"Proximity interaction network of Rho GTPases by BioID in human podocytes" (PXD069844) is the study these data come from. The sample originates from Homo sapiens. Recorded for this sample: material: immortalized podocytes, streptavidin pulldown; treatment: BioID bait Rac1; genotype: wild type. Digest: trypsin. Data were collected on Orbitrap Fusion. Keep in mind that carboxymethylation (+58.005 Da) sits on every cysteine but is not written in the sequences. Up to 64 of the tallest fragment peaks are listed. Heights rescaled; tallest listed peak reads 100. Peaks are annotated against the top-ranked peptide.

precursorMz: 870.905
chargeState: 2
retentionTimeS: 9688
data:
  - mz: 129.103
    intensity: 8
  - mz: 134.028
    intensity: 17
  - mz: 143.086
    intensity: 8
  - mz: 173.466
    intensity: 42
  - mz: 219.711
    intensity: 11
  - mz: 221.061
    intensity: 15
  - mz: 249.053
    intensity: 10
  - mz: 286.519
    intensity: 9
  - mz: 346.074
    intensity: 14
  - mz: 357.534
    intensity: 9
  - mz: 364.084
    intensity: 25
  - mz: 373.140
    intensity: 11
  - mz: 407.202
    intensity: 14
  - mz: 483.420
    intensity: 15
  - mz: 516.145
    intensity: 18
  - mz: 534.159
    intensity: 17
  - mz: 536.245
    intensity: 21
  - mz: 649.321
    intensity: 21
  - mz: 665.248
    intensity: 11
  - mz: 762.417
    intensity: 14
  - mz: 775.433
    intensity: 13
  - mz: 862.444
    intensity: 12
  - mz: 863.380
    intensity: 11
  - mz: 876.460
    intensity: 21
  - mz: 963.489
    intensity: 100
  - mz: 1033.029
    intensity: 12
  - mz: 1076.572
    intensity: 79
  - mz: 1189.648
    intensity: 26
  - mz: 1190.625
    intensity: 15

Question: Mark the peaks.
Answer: {"y3 +EMK": 407.202, "y4 +E": 536.245, "y5 +L": 649.321, "y6 +L": 762.417, "y7 +N": 876.460, "y8 +S": 963.489, "y9 +L": 1076.572, "y10 +L": 1189.648, "b2 +CS": 249.053, "b3 +D": 364.084, "b6 +STL": 665.248, "y1-H2O": 129.103, "b3-H2O": 346.074, "b5-H2O": 534.159, "a1": 134.028, "a2": 221.061}

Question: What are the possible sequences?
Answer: CSDSTLLSNLLEEMK
Confidence: high
Other candidates: nothing close